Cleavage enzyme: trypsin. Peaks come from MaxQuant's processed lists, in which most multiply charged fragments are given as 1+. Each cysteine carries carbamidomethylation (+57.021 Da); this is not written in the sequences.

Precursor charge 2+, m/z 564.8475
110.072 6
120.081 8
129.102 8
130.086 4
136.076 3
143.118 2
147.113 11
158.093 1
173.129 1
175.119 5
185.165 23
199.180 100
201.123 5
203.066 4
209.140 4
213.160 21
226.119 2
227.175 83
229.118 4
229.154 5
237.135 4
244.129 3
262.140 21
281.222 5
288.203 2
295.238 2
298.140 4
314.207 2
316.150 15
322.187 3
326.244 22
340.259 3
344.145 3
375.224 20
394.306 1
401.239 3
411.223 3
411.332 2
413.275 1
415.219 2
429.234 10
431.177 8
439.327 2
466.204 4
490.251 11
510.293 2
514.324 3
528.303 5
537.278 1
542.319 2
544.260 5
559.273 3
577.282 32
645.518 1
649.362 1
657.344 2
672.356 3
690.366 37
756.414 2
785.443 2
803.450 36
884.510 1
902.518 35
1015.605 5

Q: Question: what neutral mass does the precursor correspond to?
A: 1127.680 Da, from (m/z − 1.00728) × 2.

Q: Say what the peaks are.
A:
ion	m/z
y1-H2O	129.10
y1-NH3	130.09
y1	147.11
int(LS-CO)	173.13
int(LV-CO)	185.17
a2	199.18
int(LS)	201.12
int(SD)	203.07
int(LV)	213.16
b2	227.18
int(DL)	229.12
y2-H2O	244.13
y2	262.14
int(LSD-H2O)	298.14
int(LLS)	314.21
int(LSD)	316.15
b3	326.24
int(DLD)	344.15
y3	375.22
a4	411.33
int(VLLS)	413.28
int(LLSD)	429.23
int(SDLD)	431.18
b4	439.33
y4	490.25
y5-H2O	559.27
y5	577.28
y6-H2O	672.36
y6	690.37
y7-H2O	785.44
y7	803.45
y8-H2O	884.51
y8	902.52
y9	1015.61

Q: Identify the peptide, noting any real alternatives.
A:
1) LLVLLSDLDK	99%